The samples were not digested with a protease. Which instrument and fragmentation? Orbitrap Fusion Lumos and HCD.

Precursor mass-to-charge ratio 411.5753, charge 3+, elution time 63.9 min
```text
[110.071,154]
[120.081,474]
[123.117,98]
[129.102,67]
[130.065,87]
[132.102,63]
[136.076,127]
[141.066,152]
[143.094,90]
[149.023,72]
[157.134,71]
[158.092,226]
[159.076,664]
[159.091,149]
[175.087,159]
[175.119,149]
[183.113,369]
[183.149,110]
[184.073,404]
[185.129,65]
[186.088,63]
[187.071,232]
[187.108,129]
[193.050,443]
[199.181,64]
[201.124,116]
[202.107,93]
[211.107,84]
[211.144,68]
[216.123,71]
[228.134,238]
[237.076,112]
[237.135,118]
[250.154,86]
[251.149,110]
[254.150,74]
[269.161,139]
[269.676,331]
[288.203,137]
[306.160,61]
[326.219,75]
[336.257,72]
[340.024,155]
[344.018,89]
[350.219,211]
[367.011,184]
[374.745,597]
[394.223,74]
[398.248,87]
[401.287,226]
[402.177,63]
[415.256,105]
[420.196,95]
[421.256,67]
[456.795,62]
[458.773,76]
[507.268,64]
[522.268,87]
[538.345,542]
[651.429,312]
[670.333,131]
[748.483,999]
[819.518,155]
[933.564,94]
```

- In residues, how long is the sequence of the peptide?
  11 residues.

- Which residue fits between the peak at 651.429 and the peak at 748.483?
  The interval measures 97.054 and matches proline (P), residue mass 97.053.

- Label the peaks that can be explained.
  y1 +R at 175.119, y2 +L at 288.203, y3 +I at 401.287, y4 +H at 538.345, y4^2+ at 269.676, y5 +L at 651.429, y5^2+ at 326.219, y6 +P at 748.483, y6^2+ at 374.745, y7 +A at 819.518, y8 +N at 933.564, b2 +DA at 187.071, y1-17 at 158.092, y8-17^2+ at 458.773, a2 at 159.076, internal AL-28 at 157.134, internal PL-28 at 183.149, internal AL at 185.129, internal NA at 186.088, internal PL at 211.144, internal LN at 228.134, internal LH at 251.149, immonium H at 110.071

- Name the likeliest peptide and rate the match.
  DALNAPLHILR [almost certain, 99%]